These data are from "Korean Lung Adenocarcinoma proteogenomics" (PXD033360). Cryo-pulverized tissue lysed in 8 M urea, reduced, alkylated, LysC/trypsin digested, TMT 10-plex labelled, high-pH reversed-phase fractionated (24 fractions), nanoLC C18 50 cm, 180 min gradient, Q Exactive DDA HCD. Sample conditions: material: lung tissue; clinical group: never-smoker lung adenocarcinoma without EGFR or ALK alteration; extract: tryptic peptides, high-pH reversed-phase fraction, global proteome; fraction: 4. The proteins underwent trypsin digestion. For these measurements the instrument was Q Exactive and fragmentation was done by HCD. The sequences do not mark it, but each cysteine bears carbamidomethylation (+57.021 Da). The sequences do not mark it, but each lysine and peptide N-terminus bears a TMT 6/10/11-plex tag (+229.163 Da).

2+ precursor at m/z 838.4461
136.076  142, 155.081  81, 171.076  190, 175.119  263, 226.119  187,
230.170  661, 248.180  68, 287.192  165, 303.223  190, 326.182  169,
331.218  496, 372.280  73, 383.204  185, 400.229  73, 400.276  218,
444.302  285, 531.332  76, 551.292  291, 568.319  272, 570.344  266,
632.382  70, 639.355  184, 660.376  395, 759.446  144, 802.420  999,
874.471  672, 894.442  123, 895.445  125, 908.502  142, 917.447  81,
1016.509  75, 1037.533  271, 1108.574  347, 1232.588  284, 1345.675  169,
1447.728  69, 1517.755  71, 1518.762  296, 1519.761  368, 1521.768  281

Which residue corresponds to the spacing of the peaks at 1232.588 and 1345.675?
The interval measures 113.087 and matches leucine or isoleucine (L/I), residue mass 113.084.

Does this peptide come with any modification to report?
Nope.

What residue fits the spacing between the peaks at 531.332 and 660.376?
gap=129.044; residue=glutamate (E); residue mass=129.043

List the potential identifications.
1. TLSEVDYAPAGPAR: 99%

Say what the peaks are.
175.119	y1
400.229	y4
568.319	y6
639.355	y7
802.420	y8
917.447	y9
1016.509	y10
1232.588	y12
1345.675	y13
331.218	b1
444.302	b2
531.332	b3
660.376	b4
759.446	b5
874.471	b6
1037.533	b7
1108.574	b8
326.182	y3-NH3
383.204	y4-NH3
551.292	y6-NH3
303.223	a1
632.382	a4
155.081	int(GP)
226.119	int(PAG)
136.076	Imm-Y
230.170	tag ion

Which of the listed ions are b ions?
b1, b2, b3, b4, b5, b6, b7 and b8.

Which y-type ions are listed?
y1, y4, y6, y7, y8, y9, y10, y12 and y13.

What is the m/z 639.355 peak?
The peak at m/z 639.355 comes from y7, that is, the last 7 residues (APAGPAR), charge 1+.

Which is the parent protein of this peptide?
Phosphatidylinositol 3,4,5-trisphosphate 5-phosphatase 2 (INPPL1, O15357), residues 1129 to 1142.